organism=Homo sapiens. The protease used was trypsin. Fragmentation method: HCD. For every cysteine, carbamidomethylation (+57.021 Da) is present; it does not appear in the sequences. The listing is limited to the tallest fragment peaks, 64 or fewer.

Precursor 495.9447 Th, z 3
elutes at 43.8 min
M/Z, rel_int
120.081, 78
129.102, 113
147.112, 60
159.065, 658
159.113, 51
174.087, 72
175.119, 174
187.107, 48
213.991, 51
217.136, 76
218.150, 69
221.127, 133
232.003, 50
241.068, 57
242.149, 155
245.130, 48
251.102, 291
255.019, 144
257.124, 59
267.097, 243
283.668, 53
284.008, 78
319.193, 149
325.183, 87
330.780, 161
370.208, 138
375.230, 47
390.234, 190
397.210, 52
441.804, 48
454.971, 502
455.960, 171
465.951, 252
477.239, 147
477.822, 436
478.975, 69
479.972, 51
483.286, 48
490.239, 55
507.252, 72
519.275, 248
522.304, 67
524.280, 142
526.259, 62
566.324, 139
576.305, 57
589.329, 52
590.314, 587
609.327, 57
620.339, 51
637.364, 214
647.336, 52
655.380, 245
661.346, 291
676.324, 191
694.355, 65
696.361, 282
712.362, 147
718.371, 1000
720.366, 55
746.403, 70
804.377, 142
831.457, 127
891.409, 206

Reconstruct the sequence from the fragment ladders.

Since the precursor at m/z 495.9447 has charge 3+, its neutral mass is 1484.812 Da.

The y ions, taken from the C-terminus, build up from water plus a proton (19.018):
y1 147.112: +128.094 = K
y2 218.150: +71.038 = A
y3 319.193: +101.043 = T
y4 390.234: +71.041 = A
y5 519.275: +129.041 = a gap consistent with E
y6 590.314: +71.039 = A
y7 661.346: +71.032 = A
y8 718.371: +57.025 = G
y9 831.457: +113.086 = L/I
End of the y ladder to MH+: 654.36 = a gap (residues unknown)

b ions in order from the N-terminus, measured from a proton (1.007):
b2 242.149: +241.142 = maybe L/I + Q; order not shown
b3 370.208: +128.059 = Q
b4 483.286: +113.078 = L/I
b6 655.380: +172.094 = maybe A + T; order not shown

These singly charged ions give only part of the sequence: {241.142}QL{172.094}LGAA{129.041}ATAK. L is written for L/I.

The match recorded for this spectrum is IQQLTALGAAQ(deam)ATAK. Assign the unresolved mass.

IQ accounts for the 241.142 gap (calc. 241.143).
TA accounts for the 172.094 gap (calc. 172.085).
Q(deam) accounts for the 129.041 gap (calc. 129.043).
Peptide mass: 1484.820 Da (calculated).

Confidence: 0.99
Assigned peaks: 147.11 [y1 +K] | 218.15 [y2 +A] | 319.19 [y3 +T] | 390.23 [y4 +A] | 519.28 [y5 +Q(deam)] | 590.31 [y6 +A] | 661.35 [y7 +A] | 718.37 [y8 +G] | 831.46 [y9 +L] | 242.15 [b2 +IQ] | 370.21 [b3 +Q] | 483.29 [b4 +L] | 655.38 [b6 +TA] | 129.10 [y1-H2O] | 187.11 [y4-NH3^2+] | 566.32 [b5-H2O] | 637.36 [b6-H2O]